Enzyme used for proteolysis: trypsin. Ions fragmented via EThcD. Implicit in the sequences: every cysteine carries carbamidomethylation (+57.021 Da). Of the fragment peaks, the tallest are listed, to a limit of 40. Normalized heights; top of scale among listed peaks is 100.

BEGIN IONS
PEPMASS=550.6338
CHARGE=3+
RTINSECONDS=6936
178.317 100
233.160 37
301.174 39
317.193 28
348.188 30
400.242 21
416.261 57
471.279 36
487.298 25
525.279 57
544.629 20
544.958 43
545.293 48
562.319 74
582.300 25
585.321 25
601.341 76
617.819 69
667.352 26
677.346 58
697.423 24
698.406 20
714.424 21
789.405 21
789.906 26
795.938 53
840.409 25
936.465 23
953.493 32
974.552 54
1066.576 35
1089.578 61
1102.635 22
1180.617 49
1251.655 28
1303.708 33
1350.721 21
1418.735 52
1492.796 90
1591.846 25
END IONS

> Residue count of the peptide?
15 residues.

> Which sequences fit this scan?
SKDLTDYLLNAVAAR
P(correct): 98%
Lower-ranked matches: none found

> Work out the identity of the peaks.
1492.796 c_14; 601.341 y_6; 562.319 c_5; 617.819 b_11(2+); 1089.578 z_10; 677.346 c_6; 525.279 b_9(2+); 416.261 y_4; 974.552 z_9; 1418.735 z_13; 1180.617 c_10; 545.293 b_5; 544.958 p-NH3(3+); 301.174 z_3; 233.160 c_2; 471.279 z_5; 1066.576 c_9; 1303.708 z_12; 953.493 c_8; 348.188 c_3; 317.193 y_3; 1251.655 c_11; 667.352 b_12(2+); 585.321 z_6; 582.300 b_10(2+); 840.409 c_7; 487.298 y_5; 936.465 b_8; 714.424 y_7; 400.242 z_4; 1350.721 c_12; 544.629 p-H2O(3+); 698.406 z_7

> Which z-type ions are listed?
z3, z4, z5, z6, z7, z9, z10, z12 and z13.

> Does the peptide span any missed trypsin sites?
missed=1; after K2.

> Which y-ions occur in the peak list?
y3, y4, y5, y6 and y7.

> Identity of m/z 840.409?
The peak at m/z 840.409 is c_7: the first 7 residues (SKDLTDY), charge 1+.